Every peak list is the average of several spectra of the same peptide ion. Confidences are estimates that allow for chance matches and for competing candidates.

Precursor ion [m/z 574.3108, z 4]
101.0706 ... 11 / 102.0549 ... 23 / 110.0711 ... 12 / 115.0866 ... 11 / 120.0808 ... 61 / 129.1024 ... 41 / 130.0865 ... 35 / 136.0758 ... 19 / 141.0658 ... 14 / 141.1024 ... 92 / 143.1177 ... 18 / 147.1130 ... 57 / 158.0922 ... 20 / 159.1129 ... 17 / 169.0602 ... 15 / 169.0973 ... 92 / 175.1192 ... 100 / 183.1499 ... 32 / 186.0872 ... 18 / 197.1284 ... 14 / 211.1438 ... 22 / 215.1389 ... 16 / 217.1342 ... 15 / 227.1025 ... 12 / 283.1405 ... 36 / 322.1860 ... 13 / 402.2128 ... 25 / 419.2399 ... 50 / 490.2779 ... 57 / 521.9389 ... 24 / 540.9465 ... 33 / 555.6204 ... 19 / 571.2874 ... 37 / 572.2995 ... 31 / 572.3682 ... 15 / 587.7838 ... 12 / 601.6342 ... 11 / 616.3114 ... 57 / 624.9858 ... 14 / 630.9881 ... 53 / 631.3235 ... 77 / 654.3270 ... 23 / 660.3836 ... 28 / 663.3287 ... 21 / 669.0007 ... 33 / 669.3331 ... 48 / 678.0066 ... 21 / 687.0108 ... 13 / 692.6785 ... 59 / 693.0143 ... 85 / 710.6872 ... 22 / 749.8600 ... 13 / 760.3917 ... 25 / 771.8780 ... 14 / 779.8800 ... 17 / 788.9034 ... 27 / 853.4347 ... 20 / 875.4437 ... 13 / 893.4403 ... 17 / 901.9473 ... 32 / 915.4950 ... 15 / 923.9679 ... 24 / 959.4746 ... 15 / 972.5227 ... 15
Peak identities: {"175.1192": "y_1", "322.1860": "y_2", "419.2399": "y_3", "490.2779": "y_4", "660.3836": "y_6", "915.4950": "y_9", "972.5227": "y_10", "211.1438": "b_2", "158.0922": "y_1-NH3", "402.2128": "y_3-NH3", "183.1499": "a_2", "102.0549": "Imm-E", "120.0808": "Imm-F"}
Best candidate: LPTNPETPVIM(ox)IGPGTGIAPFR
Reliability: 0.85
Competing matches: none
Formula: C104H168N26O30S
Calculated mass: 2293.2140 Da
Explained intensity: 24%

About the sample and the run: Sample source (organism): Escherichia coli. Frag. method: HCD.